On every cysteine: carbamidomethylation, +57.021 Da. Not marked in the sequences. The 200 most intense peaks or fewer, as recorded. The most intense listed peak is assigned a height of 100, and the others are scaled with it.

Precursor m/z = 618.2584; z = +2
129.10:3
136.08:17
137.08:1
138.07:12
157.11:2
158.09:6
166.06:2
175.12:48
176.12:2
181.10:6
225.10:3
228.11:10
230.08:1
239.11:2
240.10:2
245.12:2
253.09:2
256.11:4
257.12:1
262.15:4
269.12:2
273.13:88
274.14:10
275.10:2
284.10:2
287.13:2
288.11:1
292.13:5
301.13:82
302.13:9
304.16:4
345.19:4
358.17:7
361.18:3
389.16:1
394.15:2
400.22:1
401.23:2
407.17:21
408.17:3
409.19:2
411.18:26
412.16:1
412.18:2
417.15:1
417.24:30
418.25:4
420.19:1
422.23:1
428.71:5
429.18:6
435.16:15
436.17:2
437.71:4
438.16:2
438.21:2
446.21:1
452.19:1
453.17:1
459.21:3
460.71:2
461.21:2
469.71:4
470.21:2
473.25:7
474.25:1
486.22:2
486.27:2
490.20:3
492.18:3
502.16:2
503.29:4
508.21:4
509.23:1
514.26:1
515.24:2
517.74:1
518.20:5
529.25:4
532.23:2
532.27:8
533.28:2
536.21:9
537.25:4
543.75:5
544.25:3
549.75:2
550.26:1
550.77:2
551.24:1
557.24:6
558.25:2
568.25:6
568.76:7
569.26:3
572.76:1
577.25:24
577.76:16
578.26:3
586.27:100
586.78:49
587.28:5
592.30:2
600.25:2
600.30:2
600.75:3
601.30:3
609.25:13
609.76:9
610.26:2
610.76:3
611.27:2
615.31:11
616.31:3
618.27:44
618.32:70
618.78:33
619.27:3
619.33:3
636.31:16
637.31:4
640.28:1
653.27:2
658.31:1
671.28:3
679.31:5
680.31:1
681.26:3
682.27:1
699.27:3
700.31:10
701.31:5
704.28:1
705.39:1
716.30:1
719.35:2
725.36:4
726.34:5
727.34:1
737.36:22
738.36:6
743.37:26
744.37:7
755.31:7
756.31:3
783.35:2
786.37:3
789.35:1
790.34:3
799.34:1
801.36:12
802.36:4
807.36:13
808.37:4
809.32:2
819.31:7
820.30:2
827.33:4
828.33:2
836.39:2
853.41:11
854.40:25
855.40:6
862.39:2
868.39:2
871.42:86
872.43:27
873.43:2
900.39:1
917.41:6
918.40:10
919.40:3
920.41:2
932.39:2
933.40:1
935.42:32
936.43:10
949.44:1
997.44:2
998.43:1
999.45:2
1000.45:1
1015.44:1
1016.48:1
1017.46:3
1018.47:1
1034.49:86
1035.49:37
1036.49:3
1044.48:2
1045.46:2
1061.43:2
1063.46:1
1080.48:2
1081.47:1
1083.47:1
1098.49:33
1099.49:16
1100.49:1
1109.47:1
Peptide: [Gln->pyro-Glu]-QADHTYQM[Oxidation]SR
Posterior probability: 90%
Modified residues: cyclisation to pyroglutamate on the N-terminus and oxidation on M8; Chemical formula: C50H74N16O19S; Calculated mass: 1234.5037 Da; Share of listed intensity explained: 18%; Bond coverage: 7 of 9; Observed mass: 1234.502 Da
Interpreted peaks: immonium Y (136.08), immonium Y 13C (137.08), y1-H2O (157.11), y1-NH3 (158.09), y1 (175.12), y1 13C (176.12), y2-NH3 (245.12), y2 (262.15), y3-CH4SO (345.19), a4 (407.17), a4 13C (408.17), y3 (409.19), b4-H2O (417.15), b4 (435.16), b4 13C (436.17), y7-CH4SO 2+ (437.71), y7-CH4SO 2+ 13C (438.21), y7-H2O 2+ (460.71), y7-H2O 2+ 13C (461.21), y7 2+ (469.71), y7 2+ 13C (470.21), y4-CH4SO (473.25), y4-CH4SO 13C (474.25), a5 (508.21), b5-H2O (518.20), b5 (536.21), parent-H2O 2+ (609.25), parent-H2O 2+ 13C (609.76), parent-H2O 2+ 13C2 (610.26), y5-CH4SO (636.31), y5-CH4SO 13C (637.31), a6 (671.28), b6-H2O (681.26), b6-H2O 13C (682.27), b6 (699.27), y5 (700.31), y6-CH4SO (737.36), y6-CH4SO 13C (738.36), y6-H2O (783.35), a7 (799.34), y6 (801.36), y6 13C (802.36), b7-H2O (809.32), b7 (827.33), b7 13C (828.33)

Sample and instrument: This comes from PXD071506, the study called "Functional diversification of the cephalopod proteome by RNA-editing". The study's record names Homo sapiens and Doryteuthis pealeii. The proteins underwent trypsin digestion. MS instrument: Orbitrap Exploris 480 | fragmentation: HCD.